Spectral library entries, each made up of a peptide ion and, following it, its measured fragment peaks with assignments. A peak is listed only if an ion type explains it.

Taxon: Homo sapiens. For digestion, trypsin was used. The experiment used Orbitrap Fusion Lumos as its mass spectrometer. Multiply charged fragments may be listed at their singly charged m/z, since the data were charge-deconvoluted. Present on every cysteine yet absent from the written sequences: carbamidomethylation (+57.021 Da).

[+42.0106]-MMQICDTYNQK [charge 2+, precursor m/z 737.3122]
129.102 9 y1-H2O
130.086 6 y1-NH3
136.076 27 immonium Y
147.113 14 y1
275.172 5 y2
305.100 14 b2
389.215 16 y3
433.157 19 b3
521.239 5 y8++
546.245 6 b4
552.277 10 y4
576.262 11 y9-H2O++
653.326 18 y5
768.353 23 y6
910.380 5 y7-H2O
911.361 5 y7-NH3
928.385 100 y7
1041.469 87 y8
1152.504 8 y9-NH3
1169.528 10 y9
Conf.: firm, 99%